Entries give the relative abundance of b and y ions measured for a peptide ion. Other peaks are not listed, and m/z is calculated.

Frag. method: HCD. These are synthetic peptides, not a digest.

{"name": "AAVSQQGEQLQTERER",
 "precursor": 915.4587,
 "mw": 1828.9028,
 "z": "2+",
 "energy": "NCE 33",
 "ions": [[143.081,13,"b2"],[175.119,100,"y1"],[242.150,29,"b3"],[304.162,26,"y2"],[329.182,14,"b4"],[457.241,12,"b5"],[460.263,39,"y3"],[530.281,18,"y8++"],[585.299,16,"b6"],[589.305,16,"y4"],[623.313,25,"y10++"],[687.342,16,"y11++"],[751.371,18,"y12++"],[771.363,26,"b8"],[794.887,57,"y13++"],[844.422,42,"y14++"],[879.940,21,"y15++"],[899.422,12,"b9"],[1059.554,28,"y8"],[1245.618,13,"y10"],[1655.798,48,"b15"]]}

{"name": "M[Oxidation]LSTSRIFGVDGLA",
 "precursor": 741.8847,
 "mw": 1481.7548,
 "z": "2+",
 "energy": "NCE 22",
 "ions": [[203.139,12,"y2"],[260.160,6,"y3"],[261.127,18,"b2"],[348.159,4,"b3"],[375.187,18,"y4"],[505.260,5,"b9++"],[531.277,13,"y6"],[554.795,16,"b10++"],[612.308,20,"b11++"],[640.819,100,"b12++"],[678.346,12,"y7"],[692.340,5,"b6"],[697.361,48,"b13++"],[805.424,14,"b7"],[952.492,25,"b8"],[1009.514,6,"b9"],[1108.582,38,"b10"],[1135.611,6,"y11"],[1222.643,17,"y12"],[1223.609,10,"b11"],[1280.630,19,"b12"]]}

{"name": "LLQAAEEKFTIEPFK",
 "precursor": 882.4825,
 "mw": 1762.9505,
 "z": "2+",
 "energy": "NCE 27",
 "ions": [[147.113,8,"y1"],[227.175,12,"b2"],[294.181,5,"y2"],[355.234,21,"b3"],[391.234,63,"y3"],[426.271,11,"b4"],[497.308,6,"b5"],[520.277,13,"y4"],[626.351,6,"b6"],[633.361,4,"y5"],[669.851,4,"y11++"],[705.369,10,"y12++"],[734.408,8,"y6"],[755.393,7,"b7"],[769.398,34,"y13++"],[825.940,17,"y14++"],[881.477,15,"y7"],[883.488,100,"b8"],[1009.572,10,"y8"],[1030.557,6,"b9"],[1131.604,3,"b10"],[1138.614,14,"y9"],[1244.688,5,"b11"],[1267.657,18,"y10"],[1338.694,23,"y11"],[1373.731,17,"b12"],[1409.731,20,"y12"],[1537.790,7,"y13"],[1617.852,2,"b14"]]}

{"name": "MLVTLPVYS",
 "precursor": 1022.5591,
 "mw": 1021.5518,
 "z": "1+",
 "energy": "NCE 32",
 "ions": [[245.132,100,"b2"],[269.113,61,"y2"],[344.200,32,"b3"],[368.182,5,"y3"],[445.248,40,"b4"],[465.234,91,"y4"],[558.332,8,"b5"],[578.318,11,"y5"],[655.385,4,"b6"]]}

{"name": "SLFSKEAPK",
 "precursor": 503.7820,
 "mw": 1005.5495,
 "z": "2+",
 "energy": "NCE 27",
 "ions": [[147.113,5,"y1"],[201.123,48,"b2"],[244.166,18,"y2"],[315.203,10,"y3"],[330.190,2,"y6++"],[348.192,7,"b3"],[403.724,97,"y7++"],[435.224,2,"b4"],[444.245,6,"y4"],[460.266,18,"y8++"],[572.340,10,"y5"],[659.372,49,"y6"],[692.361,6,"b6"],[763.398,16,"b7"],[806.441,100,"y7"],[860.451,2,"b8"]]}

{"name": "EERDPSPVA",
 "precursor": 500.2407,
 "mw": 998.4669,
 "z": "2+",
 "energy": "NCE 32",
 "ions": [[189.123,2,"y2"],[286.176,20,"y3"],[314.140,2,"b5++"],[357.656,6,"b6++"],[406.183,31,"b7++"],[415.194,2,"b3"],[455.717,2,"b8++"],[530.221,7,"b4"],[627.273,3,"b5"],[714.305,100,"b6"],[741.389,2,"y7"],[910.427,4,"b8"]]}

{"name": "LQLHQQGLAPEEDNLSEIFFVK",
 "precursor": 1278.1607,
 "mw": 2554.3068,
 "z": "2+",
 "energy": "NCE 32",
 "ions": [[147.113,12,"y1"],[242.150,19,"b2"],[246.181,17,"y2"],[355.234,7,"b3"],[393.250,26,"y3"],[492.293,38,"b4"],[540.318,46,"y4"],[620.352,42,"b5"],[653.402,14,"y5"],[748.410,46,"b6"],[782.445,8,"y6"],[787.384,11,"b14++"],[805.432,26,"b7"],[843.926,11,"b15++"],[869.477,15,"y7"],[887.442,7,"b16++"],[904.459,3,"y16++"],[918.516,53,"b8"],[951.963,10,"b17++"],[982.561,4,"y8"],[989.553,100,"b9"],[1008.505,7,"b18++"],[1082.039,4,"b19++"],[1086.605,1,"b10"],[1096.604,12,"y9"],[1101.047,15,"y19++"],[1157.589,8,"y20++"],[1211.631,8,"y10"],[1215.648,4,"b11"],[1340.673,6,"y11"],[1344.691,6,"b12"],[1459.718,7,"b13"],[1469.716,3,"y12"],[1566.769,57,"y13"],[1573.760,3,"b14"],[1637.806,21,"y14"],[1686.845,3,"b15"],[1750.890,4,"y15"],[1807.911,14,"y16"],[1902.919,1,"b17"],[1935.970,3,"y17"]]}

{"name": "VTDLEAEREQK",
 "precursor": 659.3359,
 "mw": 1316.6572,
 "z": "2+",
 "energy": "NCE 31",
 "ions": [[147.113,28,"y1"],[201.123,56,"b2"],[275.171,11,"y2"],[316.150,56,"b3"],[429.234,11,"b4"],[445.222,6,"y7++"],[501.764,39,"y8++"],[558.277,6,"b5"],[559.278,44,"y9++"],[560.315,17,"y4"],[609.802,100,"y10++"],[689.358,22,"y5"],[760.395,67,"y6"],[889.437,78,"y7"],[1002.521,28,"y8"],[1043.500,22,"b9"],[1117.548,61,"y9"],[1171.559,17,"b10"],[1218.596,17,"y10"]]}

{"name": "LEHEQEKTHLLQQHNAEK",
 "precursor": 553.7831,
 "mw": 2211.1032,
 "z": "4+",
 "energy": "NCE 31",
 "ions": [[147.113,31,"y1"],[243.134,8,"b2"],[380.193,12,"b3"],[406.551,8,"y10+++"],[461.235,19,"y4"],[482.932,8,"y12+++"],[484.251,12,"y8++"],[498.243,8,"b8++"],[540.793,31,"y9++"],[598.294,19,"y5"],[609.323,38,"y10++"],[611.646,8,"y15+++"],[622.647,8,"b15+++"],[623.315,27,"b10++"],[646.326,12,"b16+++"],[657.333,100,"y16+++"],[689.340,27,"b17+++"],[700.347,23,"y17+++"],[723.894,8,"y12++"],[726.353,12,"y6"],[854.411,8,"y7"],[967.496,12,"y8"]]}